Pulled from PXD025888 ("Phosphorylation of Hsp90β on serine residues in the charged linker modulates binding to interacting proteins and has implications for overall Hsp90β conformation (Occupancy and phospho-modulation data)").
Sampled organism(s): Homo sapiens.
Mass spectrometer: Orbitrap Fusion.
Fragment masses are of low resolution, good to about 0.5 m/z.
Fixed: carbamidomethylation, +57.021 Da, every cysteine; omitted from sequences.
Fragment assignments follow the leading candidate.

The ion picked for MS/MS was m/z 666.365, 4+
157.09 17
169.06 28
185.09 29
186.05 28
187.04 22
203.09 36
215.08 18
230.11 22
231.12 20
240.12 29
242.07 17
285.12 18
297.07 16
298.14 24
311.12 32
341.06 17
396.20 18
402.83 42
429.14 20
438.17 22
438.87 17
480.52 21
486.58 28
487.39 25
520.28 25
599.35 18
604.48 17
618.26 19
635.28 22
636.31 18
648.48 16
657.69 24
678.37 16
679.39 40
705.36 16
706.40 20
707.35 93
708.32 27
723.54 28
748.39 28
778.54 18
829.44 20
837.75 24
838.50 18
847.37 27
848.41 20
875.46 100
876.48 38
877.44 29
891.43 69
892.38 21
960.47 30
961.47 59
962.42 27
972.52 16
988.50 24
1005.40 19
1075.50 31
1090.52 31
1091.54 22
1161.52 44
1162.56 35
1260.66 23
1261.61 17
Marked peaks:
- 157.09: a(2)+
- 185.09: b(2)+
- 402.83: b(8)++
- 438.17: b(9)++
- 520.28: y(5)+
- 618.26: b(6)-H2O+ or y(6)-NH3+
- 635.28: y(6)+
- 707.35: b(7)+
- 708.32: b(7)+ M+1
- 723.54: y(15)++
- 748.39: y(7)+
- 837.75: y(17)++
- 847.37: y(8)+ or a(9)+
- 875.46: b(9)+
- 876.48: b(9)+ M+1
- 960.47: a(10)+
- 961.47: y(10)+
- 962.42: y(10)+ M+1
- 988.50: b(10)+
- 1090.52: y(11)+
- 1091.54: y(11)+ M+1
- 1161.52: y(12)+
- 1162.56: y(12)+ M+1
- 1260.66: y(13)+
- 1261.61: y(13)+ M+1
Possible peptides:
- SPR[+10.0083]PTSAPAITQGQVAEGGVLDASAK[+8.0142]K[+8.0142] (prob. 99%)
Intensity explained: 49% | Backbone bonds with an ion: 13 of 26 | Protein match: Protein 4.1 (EPB41, P11171) | Species: Homo sapiens